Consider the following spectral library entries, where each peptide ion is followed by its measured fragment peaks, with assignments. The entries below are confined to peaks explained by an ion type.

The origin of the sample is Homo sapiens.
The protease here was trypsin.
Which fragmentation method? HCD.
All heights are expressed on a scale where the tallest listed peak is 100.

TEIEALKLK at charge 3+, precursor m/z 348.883
129.10 = 100.0 y1-H2O,
130.09 = 18.1 y1-NH3,
147.11 = 33.0 y1,
203.10 = 74.5 a2,
213.09 = 4.9 b2-H2O,
231.10 = 32.1 b2,
242.19 = 25.3 y2-H2O,
260.20 = 28.1 y2,
286.71 = 5.9 y5++,
314.17 = 7.5 IEA internal,
342.23 = 35.9 y6-H2O++,
344.18 = 5.0 b3,
370.28 = 6.9 y3-H2O,
388.29 = 29.2 y3,
407.77 = 25.7 y7++,
426.30 = 15.0 ALKL internal,
463.29 = 32.4 y8-H2O++,
501.38 = 26.4 y4,
572.42 = 90.4 y5,
683.45 = 14.8 y6-H2O,
701.46 = 87.2 y6
ID confidence: 99%

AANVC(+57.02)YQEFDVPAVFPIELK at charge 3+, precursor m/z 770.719
101.07 = 8.9 imm(Q),
102.06 = 6.8 imm(E),
120.08 = 67.4 imm(F),
129.10 = 21.7 y1-H2O,
130.09 = 7.0 y1-NH3,
136.08 = 22.2 imm(Y),
141.10 = 25.8 PA-CO internal,
143.08 = 7.2 b2,
147.11 = 15.0 y1,
169.10 = 52.5 PA internal,
183.15 = 8.0 PI-CO internal,
211.14 = 7.8 PI internal,
257.12 = 21.7 b3,
258.11 = 7.1 QE internal,
260.20 = 13.1 y2,
263.10 = 16.4 FD internal,
268.17 = 32.2 VPA internal,
292.13 = 6.6 YQ internal,
328.20 = 12.8 a4,
340.19 = 16.1 PIE internal,
356.19 = 17.5 b4,
389.24 = 8.7 y3,
415.23 = 11.4 PAVF internal,
452.16 = 10.8 C(+57.02)YQ internal,
453.27 = 9.7 PIEL internal,
487.26 = 7.0 FPIE internal,
499.20 = 6.6 b5-NH3,
507.31 = 60.6 y9++,
516.22 = 13.2 b5,
520.20 = 9.3 QEFD internal,
581.20 = 8.4 C(+57.02)YQE internal,
599.38 = 74.9 y5,
662.26 = 10.7 b6-NH3,
679.29 = 10.1 b6,
746.45 = 51.0 y6,
790.32 = 6.1 b7-NH3,
807.35 = 10.3 b7,
845.52 = 38.2 y7,
916.55 = 28.8 y8,
919.36 = 7.5 b8-NH3,
936.39 = 16.1 b8,
1013.61 = 100.0 y9,
1198.49 = 15.1 b10
ID confidence: 99%